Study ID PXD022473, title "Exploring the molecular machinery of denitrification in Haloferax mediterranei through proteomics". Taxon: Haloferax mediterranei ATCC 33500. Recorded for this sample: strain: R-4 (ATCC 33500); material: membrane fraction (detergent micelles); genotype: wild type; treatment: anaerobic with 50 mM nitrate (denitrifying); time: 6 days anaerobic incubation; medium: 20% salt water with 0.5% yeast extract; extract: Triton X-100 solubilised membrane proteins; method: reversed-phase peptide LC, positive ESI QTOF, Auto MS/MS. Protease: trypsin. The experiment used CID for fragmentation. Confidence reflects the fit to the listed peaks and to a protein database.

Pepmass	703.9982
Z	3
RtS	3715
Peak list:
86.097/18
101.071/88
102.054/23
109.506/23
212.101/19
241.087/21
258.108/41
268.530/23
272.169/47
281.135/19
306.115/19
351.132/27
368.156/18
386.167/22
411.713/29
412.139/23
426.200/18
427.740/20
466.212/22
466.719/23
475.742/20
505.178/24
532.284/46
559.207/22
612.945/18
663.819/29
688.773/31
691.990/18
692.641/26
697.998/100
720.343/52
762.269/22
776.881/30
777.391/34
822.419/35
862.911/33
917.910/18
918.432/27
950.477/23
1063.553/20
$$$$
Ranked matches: {"QEQGDLNMMLQGGHGEIPR": "90%"}
Formula: C86H140N28O30S2; Monoisotopic mass: 2108.9732 Da; Error: -0.2 ppm; Matched intensity: 57%; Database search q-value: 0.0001; From protein: 2-oxoglutarate synthase subunit KorA (korA, I3R2X3); Protein positions: 312-330; Organism: Haloferax mediterranei; Precursor neutral mass: 2108.973 Da
Peaks accounted for: 86.097 -> imm(L/I), 101.071 -> a1, 102.054 -> imm(E), 258.108 -> b2, 272.169 -> y2, 368.156 -> b3-H2O, 386.167 -> b3, 411.713 -> y8 2+, 475.742 -> y9 2+, 532.284 -> y10 2+, 697.998 -> precursor-H2O 3+, 720.343 -> y13 2+, 776.881 -> y14 2+, 822.419 -> y8, 862.911 -> y16 2+, 918.432 -> y17-NH3 2+, 950.477 -> y9, 1063.553 -> y10